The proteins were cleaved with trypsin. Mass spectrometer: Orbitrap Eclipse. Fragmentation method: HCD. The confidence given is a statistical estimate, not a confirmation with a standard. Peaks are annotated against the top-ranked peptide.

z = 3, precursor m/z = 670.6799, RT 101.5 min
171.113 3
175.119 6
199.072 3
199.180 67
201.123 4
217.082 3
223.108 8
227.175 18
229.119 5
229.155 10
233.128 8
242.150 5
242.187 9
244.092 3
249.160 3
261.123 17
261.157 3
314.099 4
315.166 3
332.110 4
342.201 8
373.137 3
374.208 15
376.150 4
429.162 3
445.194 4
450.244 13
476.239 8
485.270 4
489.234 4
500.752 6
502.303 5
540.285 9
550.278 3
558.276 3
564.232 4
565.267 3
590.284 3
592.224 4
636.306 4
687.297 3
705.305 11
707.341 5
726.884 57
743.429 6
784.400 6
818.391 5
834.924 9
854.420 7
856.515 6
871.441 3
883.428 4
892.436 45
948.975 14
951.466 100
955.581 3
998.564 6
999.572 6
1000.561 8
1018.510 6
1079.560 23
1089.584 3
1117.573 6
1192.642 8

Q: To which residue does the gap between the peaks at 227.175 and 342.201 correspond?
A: Delta = 115.026; match: aspartate (D) (residue mass 115.027).

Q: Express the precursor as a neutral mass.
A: 2009.018 Da, the result of (m/z minus 1.00728) times 3.

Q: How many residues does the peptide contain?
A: 17 amino acid residues.

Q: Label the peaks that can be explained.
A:
175.119 y1
199.072 internal DT-H2O
199.180 a2
201.123 internal LD-CO
217.082 internal DT
227.175 b2
229.119 internal LD
233.128 internal PY-CO
242.187 internal LK
261.123 internal PY
314.099 internal DTD-H2O
332.110 internal DTD
342.201 b3
374.208 internal PYL
376.150 internal DPY
429.162 internal DTDP
445.194 internal LDTD
450.244 y3
476.239 y8++
489.234 internal DPYL
502.303 internal PYLK
540.285 y9++
558.276 b5
565.267 y4
636.306 y5
707.341 y6
726.884 y12++
784.400 y13++
818.391 b7
834.924 y14++
854.420 y7
883.428 y15-H2O++
892.436 y15++
948.975 y16++
951.466 y8
1079.560 y9
1192.642 y10

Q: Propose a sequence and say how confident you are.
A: LLDTDPYLKPFAADFQR - very strong

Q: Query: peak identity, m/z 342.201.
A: The m/z 342.201 peak is b3, meaning the first 3 residues (LLD), charge 1+.